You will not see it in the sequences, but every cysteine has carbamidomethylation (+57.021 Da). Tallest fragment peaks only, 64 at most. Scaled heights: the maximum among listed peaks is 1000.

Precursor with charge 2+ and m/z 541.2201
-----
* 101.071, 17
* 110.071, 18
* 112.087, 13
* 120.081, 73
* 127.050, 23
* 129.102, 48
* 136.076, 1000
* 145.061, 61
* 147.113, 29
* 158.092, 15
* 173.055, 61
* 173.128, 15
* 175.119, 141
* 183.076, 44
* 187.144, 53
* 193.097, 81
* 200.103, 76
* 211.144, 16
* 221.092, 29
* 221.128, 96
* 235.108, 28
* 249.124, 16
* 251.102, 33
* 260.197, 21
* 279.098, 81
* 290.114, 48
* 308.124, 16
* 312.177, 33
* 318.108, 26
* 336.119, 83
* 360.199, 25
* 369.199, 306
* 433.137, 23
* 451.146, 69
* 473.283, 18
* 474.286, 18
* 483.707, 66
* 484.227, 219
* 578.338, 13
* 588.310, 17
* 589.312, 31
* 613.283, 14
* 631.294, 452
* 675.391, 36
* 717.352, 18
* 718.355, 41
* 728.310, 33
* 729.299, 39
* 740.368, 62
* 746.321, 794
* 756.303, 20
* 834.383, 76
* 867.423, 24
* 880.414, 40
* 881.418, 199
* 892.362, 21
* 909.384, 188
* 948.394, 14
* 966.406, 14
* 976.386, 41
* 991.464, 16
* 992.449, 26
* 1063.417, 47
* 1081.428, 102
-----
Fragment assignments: [(175.119, "y1"), (312.177, "y2"), (369.199, "y3"), (484.227, "y4"), (631.294, "y5"), (746.321, "y6"), (909.384, "y7"), (966.406, "y8"), (483.707, "y8 2+"), (173.055, "b2"), (336.119, "b3"), (451.146, "b4"), (158.092, "y1-NH3"), (613.283, "y5-H2O"), (728.310, "y6-H2O"), (729.299, "y6-NH3"), (892.362, "y7-NH3"), (948.394, "y8-H2O"), (318.108, "b3-H2O"), (433.137, "b4-H2O"), (145.061, "a2"), (308.124, "a3"), (1081.428, "p"), (193.097, "int(GY-CO)"), (221.092, "int(GY)"), (251.102, "int(YD-CO)"), (279.098, "int(YD)"), (110.071, "immonium H"), (112.087, "immonium R-NH3"), (120.081, "immonium F"), (136.076, "immonium Y")]
Rank 1: DGYDFDGHR (0.99)
Modifications: none; Chemical formula: C46H60N14O17; Mass error: -0.4 ppm; Share of listed intensity explained: 76%

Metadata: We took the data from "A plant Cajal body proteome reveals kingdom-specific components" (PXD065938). Organism(s): Nicotiana benthamiana. The sample: material: leaf nuclear fractions and isolated Cajal bodies; extract: fluorescence-activated sorted nuclei and particles, crosslink reversed; method: label-free, Orbitrap Exploris 480, top20 HCD; pooled peak list. Proteolytic enzyme: trypsin. The software merged each recognised isotope cluster into one peak at charge 1.